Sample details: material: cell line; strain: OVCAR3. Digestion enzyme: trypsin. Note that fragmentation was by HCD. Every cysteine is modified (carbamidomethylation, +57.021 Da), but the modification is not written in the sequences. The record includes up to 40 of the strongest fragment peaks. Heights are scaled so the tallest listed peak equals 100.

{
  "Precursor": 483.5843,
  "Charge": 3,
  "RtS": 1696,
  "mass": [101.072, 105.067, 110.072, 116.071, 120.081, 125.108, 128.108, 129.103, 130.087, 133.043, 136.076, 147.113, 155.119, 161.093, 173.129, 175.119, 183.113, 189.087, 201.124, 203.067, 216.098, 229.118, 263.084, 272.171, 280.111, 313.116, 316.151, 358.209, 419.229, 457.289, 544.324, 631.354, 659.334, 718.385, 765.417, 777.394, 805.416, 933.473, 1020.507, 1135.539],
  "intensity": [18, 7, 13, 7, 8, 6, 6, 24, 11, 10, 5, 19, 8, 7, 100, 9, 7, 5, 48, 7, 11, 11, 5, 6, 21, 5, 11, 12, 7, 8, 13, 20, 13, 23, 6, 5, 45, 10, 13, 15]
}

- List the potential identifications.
  LSIDSQSSSSGPRK
Certainty: firm, 99%

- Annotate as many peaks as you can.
  147.113 is y1 +K; 457.289 is y4 +GPR; 544.324 is y5 +S; 631.354 is y6 +S; 718.385 is y7 +S; 805.416 is y8 +S; 933.473 is y9 +Q; 1020.507 is y10 +S; 1135.539 is y11 +D; 201.124 is b2 +LS; 129.103 is y1-H2O; 130.087 is y1-NH3; 183.113 is b2-H2O; 173.129 is a2; 203.067 is internal DS; 216.098 is internal SQ; 229.118 is internal ID; 316.151 is internal SID; 101.072 is Imm-Q